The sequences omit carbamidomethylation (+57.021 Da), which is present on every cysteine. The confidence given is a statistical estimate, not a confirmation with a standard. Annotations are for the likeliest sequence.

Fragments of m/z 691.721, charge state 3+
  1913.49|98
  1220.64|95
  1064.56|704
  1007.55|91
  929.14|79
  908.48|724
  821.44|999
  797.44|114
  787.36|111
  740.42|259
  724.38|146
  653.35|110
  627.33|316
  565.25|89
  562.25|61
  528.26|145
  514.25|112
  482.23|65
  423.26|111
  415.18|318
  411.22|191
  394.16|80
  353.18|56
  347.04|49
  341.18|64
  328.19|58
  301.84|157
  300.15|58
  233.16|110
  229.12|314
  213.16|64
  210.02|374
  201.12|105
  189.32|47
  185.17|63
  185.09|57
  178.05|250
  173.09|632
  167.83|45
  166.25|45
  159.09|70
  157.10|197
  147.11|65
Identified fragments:
821.44 y7+
908.48 y8+
1064.56 y10+
173.09 AT internal
415.18 b4+
627.33 b6+
229.12 b2+
740.42 b7+
157.10 GV internal
411.22 y7++
724.38 y6+
528.26 b5+
423.26 y3+
653.35 y5+
201.12 a2+
1220.64 y12+
1007.55 y9+
147.11 y1+
341.18 GVSP internal
213.16 IV internal
185.17 IV-CO internal
328.19 DIV internal
300.15 b3+
185.09 SP internal
Candidate: LDADIVILGVGVSPATEYLK (prob. 99%)
Matched intensity: 75%
Backbone bonds with an ion: 15 of 19
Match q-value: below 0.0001
Organism: Sordaria macrospora

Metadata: Biological source: Sordaria macrospora. Digestion was done with trypsin.